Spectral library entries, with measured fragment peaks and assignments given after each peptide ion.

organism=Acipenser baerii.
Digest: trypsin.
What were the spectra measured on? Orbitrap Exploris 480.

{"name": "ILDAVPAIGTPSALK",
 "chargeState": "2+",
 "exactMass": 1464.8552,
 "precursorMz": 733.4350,
 "data": {"954.562": [999, "y(10)"], "342.202": [222, "b(3)"], "515.319": [218, "y(5)"], "399.224": [165, "internal LDAV"], "413.240": [153, "b(4)"], "300.155": [146, "internal LDA"], "286.140": [127, "internal DAV"], "673.388": [117, "y(7)"], "199.180": [101, "a(2)"], "936.554": [82, "y(10)-H2O"], "786.472": [78, "y(8)"], "227.175": [69, "b(2)"], "371.229": 66, "1239.694": [57, "y(13)"], "484.314": 52, "385.245": [48, "a(4)"], "954.568": 47, "857.510": [47, "y(9)"], "169.097": [41, "internal PA"], "1053.628": [39, "y(11)"], "808.460": 38, "187.071": [36, "internal DA"], "440.249": [33, "internal PAIGT"], "467.289": 28, "616.365": [26, "y(6)"], "396.231": 23, "229.117": [22, "internal LD"], "790.447": 21, "695.367": 20, "253.219": 18, "369.214": [17, "internal IGTP"], "509.270": 17, "143.118": 16, "910.536": 16, "141.102": [14, "internal PA-CO"], "284.197": 14, "258.144": 13, "327.164": 13, "256.129": [12, "internal GTP"], "213.159": 12, "185.153": 11, "147.112": [11, "y(1)"]}}
Match probability: 0.99

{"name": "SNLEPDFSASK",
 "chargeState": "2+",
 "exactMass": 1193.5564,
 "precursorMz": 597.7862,
 "data": {"751.361": [999, "y(7)"], "202.082": [754, "b(2)"], "270.145": [195, "y(5)^2"], "315.168": [193, "b(3)"], "539.279": [187, "y(5)"], "880.403": [141, "y(8)"], "862.393": [133, "y(8)-H2O"], "993.490": [111, "y(9)"], "157.069": 97, "774.424": 86, "392.215": [86, "y(4)"], "185.055": [80, "b(2)-NH3"], "654.310": [77, "y(6)"], "129.097": 73, "305.172": 71, "228.134": [71, "internal NL"], "243.134": [62, "internal LE"], "213.088": [60, "internal PD"], "399.190": 59, "234.144": [53, "y(2)"], "675.358": 49, "518.227": [48, "internal PDFSA"], "447.187": [47, "internal PDFS"], "360.155": [47, "internal PDF"], "355.161": 44, "287.170": [44, "a(3)"], "147.113": [44, "y(1)"], "484.204": 44, "175.115": 44, "229.093": 43, "136.076": 42, "298.140": [40, "b(3)-NH3"], "500.216": 38, "215.139": [38, "internal LE-CO"], "203.103": 37, "167.045": 36, "104.053": 34, "171.077": 31, "429.177": 27, "258.109": 26, "232.141": 24, "371.195": 22, "120.080": [19, "imm. F"], "340.149": 18, "345.223": 17, "240.100": 14, "117.102": 12, "143.118": 12, "230.113": 11}}
Match probability: 0.99

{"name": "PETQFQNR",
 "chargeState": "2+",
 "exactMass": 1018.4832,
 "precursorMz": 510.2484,
 "data": {"793.395": [999, "y(6)"], "922.438": [554, "y(7)"], "1019.491": [371, "prec"], "199.108": [363, "a(2)"], "227.102": [314, "b(2)"], "564.289": [255, "y(4)"], "1001.480": 244, "692.347": [211, "y(5)"], "904.425": [127, "y(7)-H2O"], "417.221": [83, "y(3)"], "328.150": [72, "b(3)"], "776.372": [57, "y(6)-NH3"], "675.321": [54, "y(5)-NH3"], "175.120": [53, "y(1)"], "289.162": [45, "y(2)"], "749.371": 29, "230.112": [27, "internal TQ"], "456.208": [25, "b(4)"], "547.262": [22, "y(4)-NH3"], "310.140": [19, "b(3)-H2O"], "272.135": [18, "y(2)-NH3"], "438.198": [18, "b(4)-H2O"], "1056.434": 16, "400.194": [16, "y(3)-NH3"], "201.126": 15, "345.177": 15, "732.338": 15, "203.103": 14, "284.129": 13, "588.343": 13, "213.087": 12, "1270.561": 12, "158.076": 11, "195.076": 11, "715.316": 11, "575.273": 11, "603.276": [11, "b(5)"], "869.389": 11, "585.257": 11, "136.075": 10}}
Match probability: 0.99